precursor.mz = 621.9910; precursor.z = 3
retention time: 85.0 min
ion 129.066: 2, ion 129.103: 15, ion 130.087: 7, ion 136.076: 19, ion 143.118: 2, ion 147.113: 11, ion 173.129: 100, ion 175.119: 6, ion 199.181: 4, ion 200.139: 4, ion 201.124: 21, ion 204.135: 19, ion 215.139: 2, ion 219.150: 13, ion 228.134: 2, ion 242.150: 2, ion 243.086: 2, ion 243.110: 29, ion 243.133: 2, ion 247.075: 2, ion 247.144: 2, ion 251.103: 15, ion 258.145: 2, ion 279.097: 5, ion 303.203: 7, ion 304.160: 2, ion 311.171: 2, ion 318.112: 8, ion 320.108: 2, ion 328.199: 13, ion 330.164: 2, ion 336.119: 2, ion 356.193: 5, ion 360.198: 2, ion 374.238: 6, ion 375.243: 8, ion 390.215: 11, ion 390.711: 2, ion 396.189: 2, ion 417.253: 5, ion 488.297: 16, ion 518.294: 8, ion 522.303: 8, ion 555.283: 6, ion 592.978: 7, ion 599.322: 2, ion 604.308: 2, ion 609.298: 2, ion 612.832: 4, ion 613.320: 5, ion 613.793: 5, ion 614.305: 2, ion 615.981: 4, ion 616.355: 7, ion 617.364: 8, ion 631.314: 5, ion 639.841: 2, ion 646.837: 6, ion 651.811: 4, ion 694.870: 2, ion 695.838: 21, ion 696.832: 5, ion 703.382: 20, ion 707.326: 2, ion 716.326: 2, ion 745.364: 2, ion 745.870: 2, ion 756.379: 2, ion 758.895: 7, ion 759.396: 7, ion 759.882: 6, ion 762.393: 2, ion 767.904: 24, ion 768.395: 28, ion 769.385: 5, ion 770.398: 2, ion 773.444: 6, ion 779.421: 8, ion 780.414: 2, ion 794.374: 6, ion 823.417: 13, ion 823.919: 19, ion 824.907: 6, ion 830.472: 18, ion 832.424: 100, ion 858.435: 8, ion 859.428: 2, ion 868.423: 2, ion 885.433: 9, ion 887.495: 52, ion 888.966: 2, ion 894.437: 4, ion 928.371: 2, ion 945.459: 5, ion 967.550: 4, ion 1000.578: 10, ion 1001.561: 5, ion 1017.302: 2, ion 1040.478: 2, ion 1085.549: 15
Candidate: SLEELRLEDYQANRK (0.99)
Mods: none
Formula: C79H130N24O28
Error: +1.4 ppm
Explained intensity: 54%
Bonds covered: 11 of 14
Protein match: Nuclear pore complex protein Nup98-Nup96 (Nup98, Q6PFD9)
Residues: 199-213
Organism: Mus musculus
Annotated peaks:
129.103,y1-H2O
130.087,y1-NH3
136.076,imm. Y
147.113,y1
173.129,a2
201.124,b2
215.139,int LE-CO
243.133,int LE
251.103,int DY-CO
279.097,int DY
330.164,b3
356.193,b6-NH3 2+
390.215,y6 2+
417.253,y3
488.297,y4
555.283,y13 3+
592.978,y14 3+
599.322,y5-NH3
615.981,p-H2O 3+
616.355,y5
646.837,y10 2+
694.870,y11-NH3 2+
703.382,y11 2+
758.895,y12-H2O 2+
759.396,y12-NH3 2+
762.393,y6-NH3
767.904,y12 2+
779.421,y6
823.417,y13-H2O 2+
823.919,y13-NH3 2+
832.424,y13 2+
859.428,b14 2+
888.966,y14 2+
894.437,y7
1085.549,b9
Likely interfering peptide: AGNLGGGVVTIER [z=2] - b2 129.066, y1 175.119, b3 243.110, y2 304.160, y4 518.294, y5 617.364, y8 830.472, y9 887.495, y10 1000.578

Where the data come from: The sample is from Mus musculus. Recorded for this sample: material: primary hepatocytes; genotype: liver-specific Cluh knockout. Protein cleavage by trypsin. Precursors were fragmented using HCD; instrument: Q Exactive.